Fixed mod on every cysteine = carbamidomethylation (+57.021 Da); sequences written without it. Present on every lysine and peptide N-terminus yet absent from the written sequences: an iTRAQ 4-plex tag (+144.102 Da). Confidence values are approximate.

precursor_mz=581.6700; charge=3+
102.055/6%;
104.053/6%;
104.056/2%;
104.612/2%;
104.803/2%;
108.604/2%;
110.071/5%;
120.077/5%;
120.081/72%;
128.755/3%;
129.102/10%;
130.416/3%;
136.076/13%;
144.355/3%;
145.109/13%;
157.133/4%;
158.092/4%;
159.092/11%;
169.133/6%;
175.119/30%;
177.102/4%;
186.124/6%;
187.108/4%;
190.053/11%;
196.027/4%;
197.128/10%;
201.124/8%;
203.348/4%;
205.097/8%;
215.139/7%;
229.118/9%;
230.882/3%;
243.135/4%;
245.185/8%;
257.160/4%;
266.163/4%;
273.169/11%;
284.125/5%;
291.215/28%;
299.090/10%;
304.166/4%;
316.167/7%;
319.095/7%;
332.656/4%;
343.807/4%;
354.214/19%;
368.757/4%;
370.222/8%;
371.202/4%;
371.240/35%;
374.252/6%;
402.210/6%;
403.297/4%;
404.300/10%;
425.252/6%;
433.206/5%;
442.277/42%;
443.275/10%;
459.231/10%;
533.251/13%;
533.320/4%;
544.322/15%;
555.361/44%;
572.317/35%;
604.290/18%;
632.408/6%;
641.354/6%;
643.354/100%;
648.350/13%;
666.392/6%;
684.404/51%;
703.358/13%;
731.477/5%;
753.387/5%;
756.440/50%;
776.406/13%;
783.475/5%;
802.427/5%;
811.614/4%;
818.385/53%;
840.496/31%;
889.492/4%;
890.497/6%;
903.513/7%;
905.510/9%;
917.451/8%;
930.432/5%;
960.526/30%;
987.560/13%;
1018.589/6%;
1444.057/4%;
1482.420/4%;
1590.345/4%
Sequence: QEGLALFGVELAPVR (0.99)
Modified residues: only the fixed ones; Molecular formula: C77[13C]3H131N20[15N]O22; Monoisotopic mass: 1741.9849 Da; Precursor mass error: +1.9 ppm; Share of listed intensity explained: 63%; Backbone bonds with an ion: 13 of 14; Protein: Pre-B-cell leukemia transcription factor-interacting protein 1 (Pbxip1, Q3TVI8); Position in protein: 593-607; Protein's organism: Mus musculus; Observed mass: 1741.988 Da; Order taken from the database: P13-V14
Ion assignments: 175.119: y(1); 371.240: y(3); 186.124: y(3)++; 442.277: y(4); 555.361: y(5); 684.404: y(6); 783.475: y(7); 840.496: y(8); 987.560: y(9); 273.169: b(1); 402.210: b(2); 459.231: b(3); 572.317: b(4); 643.354: b(5); 756.440: b(6); 903.513: b(7); 960.526: b(8); 158.092: y(1)-NH3; 257.160: y(2)-NH3; 354.214: y(3)-NH3; 425.252: y(4)-NH3; 666.392: y(6)-H2O; 544.322: a(4); 169.133: internal-PV-CO; 177.102: internal-FG-CO; 197.128: internal-PV; 201.124: internal-VE-CO; 205.097: internal-FG; 215.139: internal-EL-CO; 229.118: internal-VE; 243.135: internal-EL; 304.166: internal-FGV; 433.206: internal-FGVE; 102.055: imm E; 120.081: imm F; 145.109: intact tag

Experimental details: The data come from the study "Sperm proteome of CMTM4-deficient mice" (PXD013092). The analysed material came from Mus musculus. Sample conditions: material: sperm; itraq mix: Cmtm4 knockout and wild type. Digestion enzyme: trypsin. Spectrometer: Q Exactive.